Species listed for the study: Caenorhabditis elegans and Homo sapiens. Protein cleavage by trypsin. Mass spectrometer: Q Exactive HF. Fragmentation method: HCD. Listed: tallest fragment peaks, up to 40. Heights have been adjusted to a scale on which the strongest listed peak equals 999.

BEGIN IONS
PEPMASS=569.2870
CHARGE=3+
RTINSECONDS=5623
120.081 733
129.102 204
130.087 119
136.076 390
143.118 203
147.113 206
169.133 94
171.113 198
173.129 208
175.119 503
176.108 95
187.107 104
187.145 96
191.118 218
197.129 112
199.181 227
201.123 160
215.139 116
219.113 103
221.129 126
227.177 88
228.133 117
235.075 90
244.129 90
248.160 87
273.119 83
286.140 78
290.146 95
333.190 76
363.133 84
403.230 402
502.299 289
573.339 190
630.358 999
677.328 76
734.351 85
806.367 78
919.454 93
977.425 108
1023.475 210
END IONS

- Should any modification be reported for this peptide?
  Yes, list oxidation on M4.

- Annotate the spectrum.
  175.12 [y1]; 199.18 [a2]; 227.18 [b2]; 228.13 [VGA internal]; 273.12 [y2-NH3]; 290.15 [y2]; 363.13 [SM(+15.99)Q internal]; 403.23 [y3]; 502.30 [y4]; 573.34 [y5]; 630.36 [y6]; 977.43 [b9]

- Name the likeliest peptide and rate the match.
  IISM(+15.99)QEGSDVGAVLDR
Probability: 99%

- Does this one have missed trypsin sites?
  Zero.

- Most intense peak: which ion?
  The ion y6 gives the peak at m/z 630.358; it corresponds to the last 6 residues (GAVLDR), charge 1+.

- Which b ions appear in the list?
  b2 and b9.